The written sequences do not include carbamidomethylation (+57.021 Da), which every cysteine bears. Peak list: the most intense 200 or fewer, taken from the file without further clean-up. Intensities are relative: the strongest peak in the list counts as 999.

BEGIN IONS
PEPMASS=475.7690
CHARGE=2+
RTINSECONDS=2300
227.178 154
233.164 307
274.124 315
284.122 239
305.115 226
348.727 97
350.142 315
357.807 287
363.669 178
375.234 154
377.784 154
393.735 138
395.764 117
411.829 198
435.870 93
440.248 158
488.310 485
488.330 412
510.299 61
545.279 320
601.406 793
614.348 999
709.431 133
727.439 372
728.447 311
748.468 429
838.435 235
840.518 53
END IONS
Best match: SDFLLTVR
Reliability: 0.99
Close rivals: none in contention
Modified residues: none | Monoisotopic mass: 949.5233 Da | Share of listed intensity explained: 28% | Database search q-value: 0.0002 | Protein: TonB-dependent receptor (CCNA_02895, A0A0H3CBQ7) | Location: 991-998
Peak assignments:
ion	m/z
y3	375.234
y4	488.310
y5	601.406
y6	748.468
b3	350.142

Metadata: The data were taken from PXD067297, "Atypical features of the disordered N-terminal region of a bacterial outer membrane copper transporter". The material is from Caulobacter vibrioides NA1000. Sample details: strain: NA1000; medium: PYE. Protease for the digest: trypsin. Data acquired on timsTOF Pro.